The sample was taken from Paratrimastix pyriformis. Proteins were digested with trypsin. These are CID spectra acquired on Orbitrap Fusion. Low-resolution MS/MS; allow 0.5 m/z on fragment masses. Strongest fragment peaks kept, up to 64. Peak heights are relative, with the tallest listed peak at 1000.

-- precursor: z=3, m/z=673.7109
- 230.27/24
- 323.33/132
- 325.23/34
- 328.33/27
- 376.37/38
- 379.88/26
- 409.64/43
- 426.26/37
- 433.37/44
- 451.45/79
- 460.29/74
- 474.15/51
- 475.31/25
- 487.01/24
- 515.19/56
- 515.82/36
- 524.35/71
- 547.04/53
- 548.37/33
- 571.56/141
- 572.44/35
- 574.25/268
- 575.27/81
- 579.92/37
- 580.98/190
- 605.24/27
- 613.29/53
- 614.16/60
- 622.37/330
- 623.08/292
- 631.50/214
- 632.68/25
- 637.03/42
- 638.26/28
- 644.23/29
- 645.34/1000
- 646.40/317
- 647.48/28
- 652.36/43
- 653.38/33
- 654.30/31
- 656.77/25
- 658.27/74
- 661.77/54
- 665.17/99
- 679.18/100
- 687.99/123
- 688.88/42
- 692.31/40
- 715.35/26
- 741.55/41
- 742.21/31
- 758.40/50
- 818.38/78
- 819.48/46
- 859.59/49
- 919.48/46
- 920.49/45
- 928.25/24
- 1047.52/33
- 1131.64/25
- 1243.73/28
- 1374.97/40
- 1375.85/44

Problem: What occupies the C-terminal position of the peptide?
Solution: K, that is, lysine.

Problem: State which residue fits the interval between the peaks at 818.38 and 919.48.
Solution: The difference is 101.10, which corresponds to threonine (T), residue mass 101.05.

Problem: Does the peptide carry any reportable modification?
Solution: Yes, the peptide bears a TMT 6/10/11-plex tag on the N-terminus and a TMT 6/10/11-plex tag on K15.

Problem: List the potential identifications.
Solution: (+229.16)-TDGAPFTQLTLPDGK(+229.16)
Posterior probability: 99%
Alternative assignments: none

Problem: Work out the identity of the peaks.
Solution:
mz,ion
323.33,y4 2+
376.37,y1
433.37,y2
460.29,b7 2+
487.01,y7 2+
524.35,b8 2+
548.37,y3
574.25,b4
575.27,b4 isotope
580.98,b9 2+
622.37,b10-H2O 2+
631.50,b10 2+
645.34,y4
646.40,y4 isotope
687.99,b11 2+
758.40,y5
818.38,b6
819.48,b6 isotope
859.59,y6
919.48,b7
1047.52,b8

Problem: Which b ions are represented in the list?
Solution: b4, b6, b7, b8, b9, b10 and b11.